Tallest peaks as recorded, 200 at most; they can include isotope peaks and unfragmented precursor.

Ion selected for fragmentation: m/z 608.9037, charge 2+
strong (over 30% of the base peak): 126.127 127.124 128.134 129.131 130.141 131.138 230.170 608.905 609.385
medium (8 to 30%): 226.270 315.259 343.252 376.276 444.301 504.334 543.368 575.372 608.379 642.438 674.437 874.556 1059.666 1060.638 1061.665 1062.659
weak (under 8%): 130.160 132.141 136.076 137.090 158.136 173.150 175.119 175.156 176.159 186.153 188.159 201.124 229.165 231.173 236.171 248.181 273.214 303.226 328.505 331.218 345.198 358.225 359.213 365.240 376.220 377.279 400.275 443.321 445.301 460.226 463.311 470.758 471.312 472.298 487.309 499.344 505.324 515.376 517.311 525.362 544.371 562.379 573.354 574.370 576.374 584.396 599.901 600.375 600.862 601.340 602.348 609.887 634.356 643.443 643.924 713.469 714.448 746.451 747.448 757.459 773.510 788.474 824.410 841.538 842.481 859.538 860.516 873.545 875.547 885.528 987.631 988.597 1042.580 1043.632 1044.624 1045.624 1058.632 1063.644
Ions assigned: reporter ion (126.13), reporter ion (127.12), reporter ion (128.13), reporter ion (129.13), reporter ion (130.14), reporter ion (131.14), reporter ion 13C (132.14), tag ion (230.17), tag ion 13C (231.17), a1 (315.26), b1 (343.25), y1 (376.28), y1 13C (377.28), b2 (444.30), b2 13C (445.30), y2-NH3 (487.31), y2 (504.33), a3 (515.38), b3-H2O (525.36), b3 (543.37), b3 13C (544.37), y3 (575.37), y3 13C (576.37), prec-H2O(2+) (599.90), prec(2+) (608.91), b4 (642.44), b4 13C (643.44), y4 (674.44), b5 (713.47), y5 (773.51), b6 (841.54), y6 (874.56)
Match: [+229.1629]-LTVVAQK[+229.1629] [99%]
Elemental formula: C50[13C]8H103N11[15N]2O14 | Theoretical neutral mass: 1215.7957 Da | Error: -2.3 ppm | Matched intensity: 73% | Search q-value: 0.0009 | From protein: Stalled ribosome sensor GCN1 (GCN1, Q92616) | Species: Homo sapiens | Residues the ladder does not order: none

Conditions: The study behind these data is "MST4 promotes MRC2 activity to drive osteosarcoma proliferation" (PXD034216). Organism of origin: Homo sapiens. Recorded for this sample: strain: SaOS-2; material: osteosarcoma cells; tmt mix: MST4 overexpression and empty vector control, three replicates each. Protease: trypsin. Acquisition details: instrument Orbitrap Fusion, fragmentation HCD.